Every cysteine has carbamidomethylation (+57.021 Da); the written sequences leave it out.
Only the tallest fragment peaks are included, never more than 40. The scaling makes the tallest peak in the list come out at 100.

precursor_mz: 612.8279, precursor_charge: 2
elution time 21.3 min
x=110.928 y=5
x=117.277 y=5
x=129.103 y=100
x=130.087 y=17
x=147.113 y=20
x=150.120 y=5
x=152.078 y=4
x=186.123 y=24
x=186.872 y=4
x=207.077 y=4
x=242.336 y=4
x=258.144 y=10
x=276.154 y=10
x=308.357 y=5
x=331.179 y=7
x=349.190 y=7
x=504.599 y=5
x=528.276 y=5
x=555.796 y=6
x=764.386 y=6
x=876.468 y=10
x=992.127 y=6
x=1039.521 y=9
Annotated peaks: 147.11: y1 +K, 276.15: y2 +E, 876.47: y7, 1039.52: y8 +Y, 186.12: b2 +GK, 349.19: b3 +Y, 129.10: y1-18, 130.09: y1-17, 258.14: y2-18, 331.18: b3-18
Putative peptide: GKYKEETIEK - 90%
Formula: C54H89N13O19 | Calculated monoisotopic mass: 1223.6398 Da | Error: +1.2 ppm | Bond coverage: 4 of 9 | From protein: Large ribosomal subunit protein uL24 (RPL26, P61254) | Organism: Homo sapiens | Order not fixed by the main ion series: G1-K2, K4-I8

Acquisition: Taxon: Homo sapiens. Experimental condition: run type: fraction series; material: kidney cortex biopsy, pooled; fraction: gel slice 20. Digest: trypsin. The instrument used was Q Exactive HF.